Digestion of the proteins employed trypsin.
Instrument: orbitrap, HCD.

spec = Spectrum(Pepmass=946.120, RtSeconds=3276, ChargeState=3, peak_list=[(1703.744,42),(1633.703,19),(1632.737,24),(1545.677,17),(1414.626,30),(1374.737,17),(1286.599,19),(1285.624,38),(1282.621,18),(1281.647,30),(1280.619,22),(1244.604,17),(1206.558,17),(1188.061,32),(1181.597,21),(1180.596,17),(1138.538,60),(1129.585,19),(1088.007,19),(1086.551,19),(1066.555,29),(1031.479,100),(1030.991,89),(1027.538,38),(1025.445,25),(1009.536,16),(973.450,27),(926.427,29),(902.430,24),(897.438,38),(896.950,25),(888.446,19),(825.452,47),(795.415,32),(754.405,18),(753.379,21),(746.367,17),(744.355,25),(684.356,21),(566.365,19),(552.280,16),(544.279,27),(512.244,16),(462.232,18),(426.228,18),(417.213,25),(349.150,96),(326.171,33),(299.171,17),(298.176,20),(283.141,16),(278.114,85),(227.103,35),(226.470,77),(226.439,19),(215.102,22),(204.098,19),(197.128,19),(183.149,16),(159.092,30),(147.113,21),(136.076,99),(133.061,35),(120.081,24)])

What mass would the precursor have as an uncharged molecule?
M = (m/z − 1.00728) × 3 = 2835.338 Da.

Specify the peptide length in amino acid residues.
Number of residues: 24.

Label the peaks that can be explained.
552.280  y4
795.415  y6 +KD
1025.445  y8 +DD
1138.538  y9 +I
1285.624  y10 +F
1414.626  y11 +E
1545.677  y12 +M
1632.737  y13 +S
1703.744  y14 +A
1030.991  y17^2+ +PLF
1088.007  y18^2+ +N
1188.061  y20^2+ +VT
1244.604  y21^2+ +L
278.114  b2 +YN
349.150  b3 +A
462.232  b4 +L
973.450  y16-H2O^2+
544.279  b5-NH3
299.171  internal-NAL
120.081  immonium F
136.076  immonium Y

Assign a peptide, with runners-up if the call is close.
1. YNALVTNPLFASMEFIDDKDEFTR | 0.99

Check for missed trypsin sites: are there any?
Total missed: 1 (after K19).

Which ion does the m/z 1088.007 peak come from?
Peak at m/z 1088.007, assigned y18^2+: the last 18 residues (NPLFASMEFIDDKDEFTR), charge 2+.

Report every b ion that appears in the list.
b2, b3 and b4.